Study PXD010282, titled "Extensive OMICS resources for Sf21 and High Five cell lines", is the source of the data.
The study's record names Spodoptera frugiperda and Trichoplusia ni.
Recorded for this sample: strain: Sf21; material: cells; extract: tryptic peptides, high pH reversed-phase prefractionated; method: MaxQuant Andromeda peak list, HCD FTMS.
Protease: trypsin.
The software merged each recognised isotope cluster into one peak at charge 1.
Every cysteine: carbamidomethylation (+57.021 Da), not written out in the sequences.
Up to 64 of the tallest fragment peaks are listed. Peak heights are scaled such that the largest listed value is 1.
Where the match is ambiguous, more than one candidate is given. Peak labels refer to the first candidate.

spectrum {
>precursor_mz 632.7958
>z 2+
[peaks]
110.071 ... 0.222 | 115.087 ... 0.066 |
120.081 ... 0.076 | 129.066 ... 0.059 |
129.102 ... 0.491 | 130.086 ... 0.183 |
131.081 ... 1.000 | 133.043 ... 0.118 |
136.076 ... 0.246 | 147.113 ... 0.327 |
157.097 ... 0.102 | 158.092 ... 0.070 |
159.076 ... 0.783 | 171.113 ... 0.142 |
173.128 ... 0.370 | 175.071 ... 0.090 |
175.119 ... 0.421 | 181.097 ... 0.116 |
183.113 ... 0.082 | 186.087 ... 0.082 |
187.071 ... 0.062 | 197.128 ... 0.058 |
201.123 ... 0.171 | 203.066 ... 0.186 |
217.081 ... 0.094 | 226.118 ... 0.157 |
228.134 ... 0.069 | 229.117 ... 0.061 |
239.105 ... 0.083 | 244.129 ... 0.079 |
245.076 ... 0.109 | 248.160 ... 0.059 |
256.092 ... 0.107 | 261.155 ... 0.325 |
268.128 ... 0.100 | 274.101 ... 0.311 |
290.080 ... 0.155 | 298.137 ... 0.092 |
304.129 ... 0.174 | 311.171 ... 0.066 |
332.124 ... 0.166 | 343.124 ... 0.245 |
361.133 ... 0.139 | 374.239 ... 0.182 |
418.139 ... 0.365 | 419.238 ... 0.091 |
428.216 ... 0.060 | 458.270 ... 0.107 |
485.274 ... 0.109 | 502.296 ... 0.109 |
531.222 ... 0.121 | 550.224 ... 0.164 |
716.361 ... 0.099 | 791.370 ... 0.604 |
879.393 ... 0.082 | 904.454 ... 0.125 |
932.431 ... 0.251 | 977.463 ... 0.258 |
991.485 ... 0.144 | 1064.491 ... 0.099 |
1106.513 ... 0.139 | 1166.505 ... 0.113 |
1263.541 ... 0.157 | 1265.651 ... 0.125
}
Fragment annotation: 147.113 [y1 +K], 261.155 [y2 +N], 374.239 [y3 +L], 502.296 [y4 +Q], 791.370 [y6 +CE], 904.454 [y7 +I], 991.485 [y8 +S], 1106.513 [y9 +D], 159.076 [b2 +SA], 274.101 [b3 +D], 361.133 [b4 +S], 129.102 [y1-H2O], 130.086 [y1-NH3], 244.129 [y2-NH3], 485.274 [y4-NH3], 256.092 [b3-H2O], 343.124 [b4-H2O], 131.081 [a2], 173.128 [int SI-CO], 175.071 [int DS-CO], 183.113 [int SI-H2O], 187.071 [int AD], 201.123 [int SI], 203.066 [int DS], 228.134 [int LN], 290.080 [int CE], 418.139 [int CEQ], 531.222 [int ICEQ], 133.043 [imm(C(cam))]
Candidate sequences:
* SADSICEQLNK | 99%
Mods: only the fixed ones | Precursor error: +0.4 ppm | Explained intensity: 62% | Cleavages seen: 8 of 10 | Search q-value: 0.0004 | Source protein: SFRICE_013297 (SFRICE_013297, A0A2H1VHV1) | Organism: Spodoptera frugiperda | Observed mass: 1263.577 Da